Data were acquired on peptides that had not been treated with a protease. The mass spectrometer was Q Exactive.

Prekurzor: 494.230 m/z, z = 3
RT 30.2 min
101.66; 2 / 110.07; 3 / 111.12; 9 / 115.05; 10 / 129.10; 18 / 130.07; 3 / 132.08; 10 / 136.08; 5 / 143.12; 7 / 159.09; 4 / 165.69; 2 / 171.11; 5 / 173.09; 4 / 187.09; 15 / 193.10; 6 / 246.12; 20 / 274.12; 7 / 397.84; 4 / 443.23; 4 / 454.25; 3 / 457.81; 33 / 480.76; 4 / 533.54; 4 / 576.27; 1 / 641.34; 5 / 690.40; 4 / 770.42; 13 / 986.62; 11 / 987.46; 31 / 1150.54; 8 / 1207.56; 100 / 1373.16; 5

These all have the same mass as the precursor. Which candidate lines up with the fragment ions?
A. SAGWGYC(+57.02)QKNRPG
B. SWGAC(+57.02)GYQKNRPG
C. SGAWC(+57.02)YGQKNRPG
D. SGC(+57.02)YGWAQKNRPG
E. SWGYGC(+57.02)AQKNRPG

Answer: E
b and y ions matched in the spectrum: 2 for A, 5 for B, 2 for C, 3 for D and 7 for E.

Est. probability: 0.99
Peak assignments: 136.08 -> Imm-Y, 159.09 -> Imm-W, 173.09 -> y2, 246.12 -> a2, 274.12 -> b2, 443.23 -> y4, 770.42 -> y7, 987.46 -> y9, 1150.54 -> y10, 1207.56 -> y11